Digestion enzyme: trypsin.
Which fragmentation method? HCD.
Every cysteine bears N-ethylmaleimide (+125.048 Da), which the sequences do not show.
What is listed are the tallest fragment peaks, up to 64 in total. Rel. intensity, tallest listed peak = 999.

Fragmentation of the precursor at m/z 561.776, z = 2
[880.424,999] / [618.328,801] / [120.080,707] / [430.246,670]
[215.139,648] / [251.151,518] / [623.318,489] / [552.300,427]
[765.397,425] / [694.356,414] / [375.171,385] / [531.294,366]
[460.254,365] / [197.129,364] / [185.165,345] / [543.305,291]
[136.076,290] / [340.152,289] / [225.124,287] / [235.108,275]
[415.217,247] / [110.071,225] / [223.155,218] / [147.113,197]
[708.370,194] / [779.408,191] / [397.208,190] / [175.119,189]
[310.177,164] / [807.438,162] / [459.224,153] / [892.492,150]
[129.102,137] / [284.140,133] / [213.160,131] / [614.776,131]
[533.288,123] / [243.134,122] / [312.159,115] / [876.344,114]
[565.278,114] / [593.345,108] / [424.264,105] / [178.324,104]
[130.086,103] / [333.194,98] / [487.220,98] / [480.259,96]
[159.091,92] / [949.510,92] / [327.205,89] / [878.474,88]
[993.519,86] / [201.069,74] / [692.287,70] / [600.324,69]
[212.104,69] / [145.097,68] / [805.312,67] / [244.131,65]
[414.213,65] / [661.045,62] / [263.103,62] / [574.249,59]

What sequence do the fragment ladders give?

For precursor m/z 561.776 and charge 2+: neutral mass 1121.537 Da.

Start at 19.018 (water plus a proton) and follow the y series from the C-terminus:
y1 147.113: +128.095 = K
y2 333.194: +186.081 = W
y3 430.246: +97.052 = P
y4 531.294: +101.048 = T
y5 618.328: +87.034 = S
y6 765.397: +147.069 = F
y7 880.424: +115.027 = D
From: last y ion; to: whole peptide (MH+); difference: 242.12 = a gap (could be E + L/I, or K + N, or N + Q, in either order)

Sequence with mass gaps: [242.12 Da]DFSTPWK.

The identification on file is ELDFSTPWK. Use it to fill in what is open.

242.12 Da is EL, whose residues add up to 242.127.
Calculated mass 1121.539 Da; observed 1121.537 Da.

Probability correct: 0.99
Peak identities: {"120.080": "imm F", "129.102": "y1-H2O", "130.086": "y1-NH3", "147.113": "y1", "159.091": "imm W", "215.139": "a2", "225.124": "b2-H2O", "235.108": "int(FS)", "243.134": "b2", "263.103": "int(DF)", "284.140": "int(PW)", "333.194": "y2", "340.152": "b3-H2O", "430.246": "y3", "487.220": "b4-H2O", "531.294": "y4", "574.249": "b5-H2O", "618.328": "y5", "765.397": "y6", "880.424": "y7"}